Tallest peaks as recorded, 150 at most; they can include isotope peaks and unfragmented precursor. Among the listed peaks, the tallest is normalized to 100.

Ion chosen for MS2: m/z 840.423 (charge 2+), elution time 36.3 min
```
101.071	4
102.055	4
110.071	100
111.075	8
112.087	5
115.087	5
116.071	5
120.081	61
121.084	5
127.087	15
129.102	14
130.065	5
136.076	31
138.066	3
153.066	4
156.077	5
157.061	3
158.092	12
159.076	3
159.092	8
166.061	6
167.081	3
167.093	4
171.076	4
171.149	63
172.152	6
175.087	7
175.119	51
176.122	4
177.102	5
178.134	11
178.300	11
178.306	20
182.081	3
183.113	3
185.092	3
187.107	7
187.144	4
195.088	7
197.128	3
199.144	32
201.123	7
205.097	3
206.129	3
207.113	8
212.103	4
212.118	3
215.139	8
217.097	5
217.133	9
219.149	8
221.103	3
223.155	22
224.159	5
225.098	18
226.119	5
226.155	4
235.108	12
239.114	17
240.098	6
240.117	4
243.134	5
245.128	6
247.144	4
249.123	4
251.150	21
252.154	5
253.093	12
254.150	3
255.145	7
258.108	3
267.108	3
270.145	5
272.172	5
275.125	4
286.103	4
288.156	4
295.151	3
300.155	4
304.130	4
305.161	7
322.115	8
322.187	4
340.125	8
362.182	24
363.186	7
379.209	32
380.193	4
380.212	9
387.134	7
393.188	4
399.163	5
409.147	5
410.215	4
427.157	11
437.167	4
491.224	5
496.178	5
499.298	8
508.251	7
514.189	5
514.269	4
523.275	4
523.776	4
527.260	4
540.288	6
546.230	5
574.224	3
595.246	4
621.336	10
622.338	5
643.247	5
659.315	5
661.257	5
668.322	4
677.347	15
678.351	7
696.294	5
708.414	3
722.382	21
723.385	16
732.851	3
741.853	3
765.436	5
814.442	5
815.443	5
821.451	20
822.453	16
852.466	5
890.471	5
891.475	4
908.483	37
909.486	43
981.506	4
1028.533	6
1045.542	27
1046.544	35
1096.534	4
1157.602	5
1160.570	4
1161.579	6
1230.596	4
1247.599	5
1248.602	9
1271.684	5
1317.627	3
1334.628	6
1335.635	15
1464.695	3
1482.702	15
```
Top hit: VVFSSDHSVTLEGFR
Match probability: 99%
Intensity explained: 60%; From protein: Cubilin (O3P69_001286, A0AAW0URK2); Observed mass: 1678.831 Da; Stretches of unproven order: none
Assignments:
175.12 y1
322.19 y2
379.21 y3
508.25 y4
621.34 y5
722.38 y6
821.45 y7
908.48 y8
1045.54 y9
523.28 y9^2+
1160.57 y10
1247.60 y11
1334.63 y12
199.14 b2
158.09 y1-NH3
305.16 y2-NH3
362.18 y3-NH3
491.22 y4-NH3
890.47 y8-H2O
514.27 y9-H2O^2+
171.15 a2
177.10 internal GF-CO
183.11 internal VT-H2O
187.11 internal SV
187.14 internal TL-CO
197.13 internal TL-H2O
201.12 internal VT
205.10 internal GF
207.11 internal FS-CO
215.14 internal TL
217.10 internal FS-H2O
219.15 internal VF-CO
225.10 internal HS
235.11 internal FS
243.13 internal LE
247.14 internal VF
253.09 internal DH
270.15 internal SVT-H2O
288.16 internal SVT
300.16 internal LEG
322.12 internal SDH-H2O
340.13 internal SDH
427.16 internal SSDH
437.17 internal FSSD
102.06 imm. E
110.07 imm. H
112.09 imm. R-NH3
120.08 imm. F
111.08 imm. H M+1
121.08 imm. F M+1
172.15 a2 M+1
176.12 y1 M+1
363.19 y3-NH3 M+1
380.21 y3 M+1
523.78 y9^2+ M+1
622.34 y5 M+1
723.39 y6 M+1
822.45 y7 M+1
891.48 y8-H2O M+1
909.49 y8 M+1
1046.54 y9 M+1

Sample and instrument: The analysed material came from Scylla paramamosain. Proteins were digested with trypsin. Instrument = Orbitrap Fusion Lumos; fragmentation = HCD.